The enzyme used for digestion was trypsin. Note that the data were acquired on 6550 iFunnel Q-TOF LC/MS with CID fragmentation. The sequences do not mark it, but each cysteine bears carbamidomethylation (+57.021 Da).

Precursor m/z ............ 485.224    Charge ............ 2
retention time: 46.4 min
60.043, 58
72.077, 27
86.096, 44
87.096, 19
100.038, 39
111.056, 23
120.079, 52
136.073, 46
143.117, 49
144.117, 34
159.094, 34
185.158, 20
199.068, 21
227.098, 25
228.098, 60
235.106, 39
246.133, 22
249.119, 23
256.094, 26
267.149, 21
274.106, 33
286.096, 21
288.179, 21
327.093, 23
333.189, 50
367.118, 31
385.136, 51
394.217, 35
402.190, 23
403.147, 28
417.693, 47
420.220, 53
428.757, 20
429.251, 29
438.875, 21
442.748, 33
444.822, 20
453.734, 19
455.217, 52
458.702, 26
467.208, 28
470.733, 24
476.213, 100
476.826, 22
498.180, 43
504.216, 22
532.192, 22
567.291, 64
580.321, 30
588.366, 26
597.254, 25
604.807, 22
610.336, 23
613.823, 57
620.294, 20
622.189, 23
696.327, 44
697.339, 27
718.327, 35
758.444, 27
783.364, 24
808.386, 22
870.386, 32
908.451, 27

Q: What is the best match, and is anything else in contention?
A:
  [+42.0106]-GSSEFSWK, probability 90%

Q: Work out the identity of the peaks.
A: immonium S 60.04, b1 100.04, immonium F 120.08, immonium W 159.09, b3-18 256.09, b3 274.11, y2 333.19, b4-18 385.14, b4 403.15, y3 420.22, prec-18(2+) 476.21, b5-18 532.19, y4 567.29, y5 696.33, y6 783.36, y7 870.39

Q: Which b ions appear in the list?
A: b1, b3 and b4.

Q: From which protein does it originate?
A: 2,3-bisphosphoglycerate-independent phosphoglycerate mutase (L484_022764, W9SCE4, Morus notabilis), residues 2 to 9.

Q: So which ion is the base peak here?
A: The signal at m/z 476.213 corresponds to prec-18(2+), namely the whole peptide after loss of water.